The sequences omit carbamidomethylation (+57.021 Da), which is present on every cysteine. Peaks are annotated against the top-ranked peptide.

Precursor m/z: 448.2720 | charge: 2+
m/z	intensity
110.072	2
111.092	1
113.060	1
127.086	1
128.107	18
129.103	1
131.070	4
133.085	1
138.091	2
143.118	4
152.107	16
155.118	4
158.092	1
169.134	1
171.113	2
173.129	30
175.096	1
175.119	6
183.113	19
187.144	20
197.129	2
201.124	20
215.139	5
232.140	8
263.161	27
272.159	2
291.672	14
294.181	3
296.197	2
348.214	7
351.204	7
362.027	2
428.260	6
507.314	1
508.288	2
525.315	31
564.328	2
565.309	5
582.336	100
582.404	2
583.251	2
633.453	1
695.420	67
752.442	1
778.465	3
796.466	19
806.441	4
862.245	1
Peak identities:
- y5, 582.336
- y6, 695.420
- y4, 525.315
- a2, 173.129
- y4(2+), 263.161
- b2, 201.124
- internal-TL-CO, 187.144
- b2-H2O, 183.113
- y7, 796.466
- y5(2+), 291.672
- y2, 232.140
- y6(2+), 348.214
- internal-GPK[Crotonyl], 351.204
- y3, 428.260
- y1, 175.119
- internal-TL, 215.139
- y5-NH3, 565.309
- internal-LG-CO, 143.118
- internal-PK[Crotonyl], 294.181
- b3-H2O, 296.197
- y4-NH3, 508.288
- internal-LG, 171.113
- internal-TLG, 272.159
- internal-TL-H2O, 197.129
- y1-NH3, 158.092
Top hit: VTLGPK[Crotonyl]GR
Confidence in the match: 99%
Other candidates: none found
Elemental formula: C40H70N12O11; Calculated monoisotopic mass: 894.5287 Da; Precursor error: +0.8 ppm; Explained intensity: 85%; Protein: Chaperonin GroEL (groEL, P0A6F7); Position in protein: 29-36; Taxon: Escherichia coli; Neutral mass: 894.529 Da

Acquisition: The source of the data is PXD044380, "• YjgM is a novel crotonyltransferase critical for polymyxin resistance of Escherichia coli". The sample was sourced from Escherichia coli. Sample conditions: material: whole-cell protein; genotype: wild type; extract: crotonyl-lysine peptide enrichment. Digest: trypsin. Which instrument and fragmentation? Q Exactive and HCD.